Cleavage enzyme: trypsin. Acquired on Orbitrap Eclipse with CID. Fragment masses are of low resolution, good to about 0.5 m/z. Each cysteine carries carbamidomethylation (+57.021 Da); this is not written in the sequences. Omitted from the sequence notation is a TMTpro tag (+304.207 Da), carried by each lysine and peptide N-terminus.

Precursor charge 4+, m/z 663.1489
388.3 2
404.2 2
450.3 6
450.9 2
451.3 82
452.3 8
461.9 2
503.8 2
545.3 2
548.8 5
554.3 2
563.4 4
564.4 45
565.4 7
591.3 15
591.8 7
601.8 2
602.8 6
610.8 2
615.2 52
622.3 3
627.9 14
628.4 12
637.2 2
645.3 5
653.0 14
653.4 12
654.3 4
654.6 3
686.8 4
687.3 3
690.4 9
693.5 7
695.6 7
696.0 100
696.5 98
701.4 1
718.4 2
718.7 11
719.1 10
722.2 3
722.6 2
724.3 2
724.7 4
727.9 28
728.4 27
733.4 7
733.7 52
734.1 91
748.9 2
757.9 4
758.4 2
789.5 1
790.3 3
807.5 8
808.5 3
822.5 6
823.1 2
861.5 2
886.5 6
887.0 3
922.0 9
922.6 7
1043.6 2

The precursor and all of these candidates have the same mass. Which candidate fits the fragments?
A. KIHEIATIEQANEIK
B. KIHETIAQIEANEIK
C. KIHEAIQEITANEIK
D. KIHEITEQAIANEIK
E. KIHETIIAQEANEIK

A. Counting the matched b and y ions gives 18 for A, 15 for B, 13 for C, 13 for D and 16 for E.

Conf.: confident, 99%
Matched peaks:
  451.3 y1
  452.3 y1 13C
  564.4 y2
  565.4 y2 13C
  591.3 b10^3+
  615.2 b11^3+
  653.4 b12^3+
  693.5 y3
  696.5 b13^3+
  734.1 b14^3+
  807.5 y4
  808.5 y4 13C
  861.5 y5-NH3
  922.0 b11^2+
  1043.6 b13^2+